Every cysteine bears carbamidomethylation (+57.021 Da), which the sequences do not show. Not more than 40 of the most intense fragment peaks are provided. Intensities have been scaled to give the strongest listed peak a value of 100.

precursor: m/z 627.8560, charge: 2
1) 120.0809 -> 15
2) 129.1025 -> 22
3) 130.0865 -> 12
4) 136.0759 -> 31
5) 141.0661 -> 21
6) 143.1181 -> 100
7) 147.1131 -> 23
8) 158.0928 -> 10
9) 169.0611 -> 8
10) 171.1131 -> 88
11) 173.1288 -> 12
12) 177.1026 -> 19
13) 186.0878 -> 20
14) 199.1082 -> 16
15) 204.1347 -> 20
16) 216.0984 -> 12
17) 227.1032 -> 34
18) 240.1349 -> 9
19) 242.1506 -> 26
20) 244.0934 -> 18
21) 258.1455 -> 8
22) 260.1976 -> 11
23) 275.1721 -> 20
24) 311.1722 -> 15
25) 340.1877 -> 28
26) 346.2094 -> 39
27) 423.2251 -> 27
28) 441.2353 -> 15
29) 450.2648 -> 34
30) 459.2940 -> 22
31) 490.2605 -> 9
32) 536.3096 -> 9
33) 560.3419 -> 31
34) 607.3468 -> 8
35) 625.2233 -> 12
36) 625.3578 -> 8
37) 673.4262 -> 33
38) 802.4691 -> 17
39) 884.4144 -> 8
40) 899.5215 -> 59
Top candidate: AVANPELTIAAGK - 0.99
Calculated monoisotopic mass: 1253.6980 Da
Share of listed intensity explained: 74%
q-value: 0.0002
Measured neutral mass: 1253.697 Da
Stretches of unproven order: A1-V2
Assignments: y1-H2O = 129.1025; y1-NH3 = 130.0865; a2 = 143.1181; y1 = 147.1131; AN-CO internal = 158.0928; b2 = 171.1131; AN internal = 186.0878; PE-CO internal = 199.1082; y2 = 204.1347; PE internal = 227.1032; b3 = 242.1506; y3-NH3 = 258.1455; y3 = 275.1721; PEL internal = 340.1877; y4 = 346.2094; PELT internal = 441.2353; y9²⁺ = 450.2648; y5 = 459.2940; y6 = 560.3419; PELTIA internal = 625.3578; y7 = 673.4262; y8 = 802.4691; y9 = 899.5215

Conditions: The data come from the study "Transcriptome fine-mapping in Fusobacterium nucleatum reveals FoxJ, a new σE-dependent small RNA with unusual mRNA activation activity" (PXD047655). Source species: Fusobacterium nucleatum subsp. nucleatum ATCC 23726. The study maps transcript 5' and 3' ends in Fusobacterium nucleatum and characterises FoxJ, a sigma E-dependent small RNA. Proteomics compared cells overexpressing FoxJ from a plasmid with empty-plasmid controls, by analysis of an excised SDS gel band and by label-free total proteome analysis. Gel band excision with in-gel trypsin digestion, or reduction/alkylation, acetone precipitation, Lys-C/trypsin digestion of total protein; nanoLC-MS/MS on Orbitrap Fusion ETD with EASY-nLC 1000; MaxQuant label-free quantification. Sample details: strain: ATCC 23726; material: cells; genome: NZ_CP028109.1. Protease used: trypsin. The measurements used Orbitrap Fusion as the mass spectrometer and HCD for fragmentation.